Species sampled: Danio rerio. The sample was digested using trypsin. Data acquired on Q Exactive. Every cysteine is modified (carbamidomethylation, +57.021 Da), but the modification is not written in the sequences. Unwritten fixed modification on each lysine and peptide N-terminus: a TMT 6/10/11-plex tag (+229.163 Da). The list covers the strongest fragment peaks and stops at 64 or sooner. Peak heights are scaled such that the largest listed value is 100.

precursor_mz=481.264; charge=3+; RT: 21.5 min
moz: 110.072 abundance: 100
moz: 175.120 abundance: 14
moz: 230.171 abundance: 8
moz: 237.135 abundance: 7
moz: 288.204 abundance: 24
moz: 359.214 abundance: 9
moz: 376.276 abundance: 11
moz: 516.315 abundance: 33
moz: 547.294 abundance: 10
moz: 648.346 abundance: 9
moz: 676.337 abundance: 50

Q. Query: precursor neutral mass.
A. Mass (neutral) 1440.770 Da, computed as (m/z − 1.00728) × 3.

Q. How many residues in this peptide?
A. 10 residues in total.

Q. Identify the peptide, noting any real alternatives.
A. ETSELHVELR
Conf.: 99%

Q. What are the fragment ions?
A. Imm-H 110.072, y1 175.120, cleaved tag 230.171, int(HV) 237.135, y2 288.204, b1 359.214, y4 516.315, b3 547.294, a4 648.346, b4 676.337

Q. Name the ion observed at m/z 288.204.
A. For m/z 288.204, the assignment is y2: the last 2 residues (LR), charge 1+.

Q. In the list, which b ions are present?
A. b1, b3 and b4.